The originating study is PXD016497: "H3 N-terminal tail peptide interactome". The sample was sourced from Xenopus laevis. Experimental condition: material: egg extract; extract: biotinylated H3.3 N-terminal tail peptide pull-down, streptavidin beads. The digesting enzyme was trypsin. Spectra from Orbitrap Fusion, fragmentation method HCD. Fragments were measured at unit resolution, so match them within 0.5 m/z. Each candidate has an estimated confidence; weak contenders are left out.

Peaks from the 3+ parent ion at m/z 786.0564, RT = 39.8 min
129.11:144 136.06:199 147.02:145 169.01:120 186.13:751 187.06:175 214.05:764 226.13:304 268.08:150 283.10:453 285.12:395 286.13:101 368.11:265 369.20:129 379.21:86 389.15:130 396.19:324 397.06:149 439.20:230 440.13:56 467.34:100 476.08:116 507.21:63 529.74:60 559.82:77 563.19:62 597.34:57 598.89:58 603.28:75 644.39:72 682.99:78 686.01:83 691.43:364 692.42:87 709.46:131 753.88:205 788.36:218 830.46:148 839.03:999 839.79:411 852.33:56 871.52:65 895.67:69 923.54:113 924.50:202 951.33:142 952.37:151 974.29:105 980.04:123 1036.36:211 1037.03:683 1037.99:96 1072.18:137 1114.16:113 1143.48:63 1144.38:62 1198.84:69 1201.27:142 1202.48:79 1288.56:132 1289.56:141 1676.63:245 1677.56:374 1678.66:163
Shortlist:
* NVAPQGIPYQSSYYGQKEQAK | 0.99
Chemical formula: C105H158N28O34
Monoisotopic mass: 2355.1495 Da
Intensity explained: 46%
Bonds covered: 10 of 20
Fragment matches:
129.11 144 y1-18
136.06 199 immonium Y
147.02 145 y1
169.01 120 unassigned
186.13 751 a2
187.06 175 unassigned
214.05 764 b2
226.13 304 unassigned
268.08 150 b3-17
283.10 453 unassigned
285.12 395 b3
286.13 101 unassigned
368.11 265 unassigned
369.20 129 unassigned
379.21 86 unassigned
389.15 130 b8(2+)
396.19 324 unassigned
397.06 149 unassigned
439.20 230 unassigned
440.13 56 unassigned
467.34 100 unassigned
476.08 116 y8(2+)
507.21 63 unassigned
529.74 60 unassigned
559.82 77 y14(3+)
563.19 62 unassigned
597.34 57 y15(3+)
598.89 58 unassigned
603.28 75 y5
644.39 72 unassigned
682.99 78 unassigned
686.01 83 unassigned
691.43 364 y18(3+)
692.42 87 unassigned
709.46 131 unassigned
753.88 205 unassigned
788.36 218 y7
830.46 148 unassigned
839.03 999 y14(2+)
839.79 411 unassigned
852.33 56 unassigned
871.52 65 unassigned
895.67 69 y15(2+)
923.54 113 b9-17 or y16(2+)
924.50 202 unassigned
951.33 142 y8
952.37 151 unassigned
974.29 105 unassigned
980.04 123 unassigned
1036.36 211 y18(2+)
1037.03 683 unassigned
1037.99 96 unassigned
1072.18 137 y19(2+)
1114.16 113 unassigned
1143.48 63 unassigned
1144.38 62 unassigned
1198.84 69 unassigned
1201.27 142 unassigned
1202.48 79 unassigned
1288.56 132 y11
1289.56 141 unassigned
1676.63 245 y14
1677.56 374 unassigned
1678.66 163 unassigned